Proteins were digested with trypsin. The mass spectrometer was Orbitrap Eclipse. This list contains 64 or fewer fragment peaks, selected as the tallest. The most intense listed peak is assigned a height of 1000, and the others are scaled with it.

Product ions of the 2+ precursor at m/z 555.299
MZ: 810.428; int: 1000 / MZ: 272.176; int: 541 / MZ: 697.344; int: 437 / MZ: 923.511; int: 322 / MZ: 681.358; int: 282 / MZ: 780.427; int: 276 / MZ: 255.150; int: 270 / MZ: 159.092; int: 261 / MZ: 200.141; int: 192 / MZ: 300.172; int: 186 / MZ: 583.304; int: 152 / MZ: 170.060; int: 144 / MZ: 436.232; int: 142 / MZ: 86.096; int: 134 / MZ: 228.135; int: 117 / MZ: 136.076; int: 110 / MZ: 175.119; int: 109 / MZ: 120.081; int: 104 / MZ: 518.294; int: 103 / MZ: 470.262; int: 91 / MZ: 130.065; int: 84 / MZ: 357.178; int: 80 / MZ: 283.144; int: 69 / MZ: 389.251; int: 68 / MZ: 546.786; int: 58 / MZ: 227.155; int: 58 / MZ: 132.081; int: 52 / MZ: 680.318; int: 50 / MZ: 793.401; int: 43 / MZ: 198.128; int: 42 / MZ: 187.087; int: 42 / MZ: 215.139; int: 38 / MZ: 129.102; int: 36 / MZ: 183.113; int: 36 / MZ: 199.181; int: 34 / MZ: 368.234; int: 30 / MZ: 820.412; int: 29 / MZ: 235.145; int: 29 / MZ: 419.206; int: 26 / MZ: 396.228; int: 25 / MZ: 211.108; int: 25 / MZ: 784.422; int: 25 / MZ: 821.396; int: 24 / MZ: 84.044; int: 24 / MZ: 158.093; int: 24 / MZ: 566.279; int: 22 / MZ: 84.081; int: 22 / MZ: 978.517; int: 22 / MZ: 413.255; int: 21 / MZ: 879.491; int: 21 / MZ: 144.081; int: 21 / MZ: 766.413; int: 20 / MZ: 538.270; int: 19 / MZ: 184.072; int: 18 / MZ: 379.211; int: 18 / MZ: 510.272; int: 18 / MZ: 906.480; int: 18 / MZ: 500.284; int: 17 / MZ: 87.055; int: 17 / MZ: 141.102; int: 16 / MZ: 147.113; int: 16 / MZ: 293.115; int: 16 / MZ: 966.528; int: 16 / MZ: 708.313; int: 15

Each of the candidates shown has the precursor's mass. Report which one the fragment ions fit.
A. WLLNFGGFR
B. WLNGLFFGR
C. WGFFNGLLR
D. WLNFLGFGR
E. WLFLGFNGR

Option: A; peptide: WLLNFGGFR. Looking at matched b and y ions, we get 9 for A, 5 for B, 2 for C, 6 for D and 4 for E.

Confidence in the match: very strong
Fragment ions: 175.119: y1, 379.211: y3, 436.232: y4, 583.304: y5, 697.344: y6, 810.428: y7, 923.511: y8, 300.172: b2, 413.255: b3, 158.093: y1-NH3, 419.206: y4-NH3, 566.279: y5-NH3, 680.318: y6-NH3, 793.401: y7-NH3, 906.480: y8-NH3, 510.272: b4-NH3, 272.176: a2, 546.786: precursor-NH3^2+, 200.141: int LN-CO, 228.135: int LN, 86.096: immonium L/I, 87.055: immonium N, 120.081: immonium F, 159.092: immonium W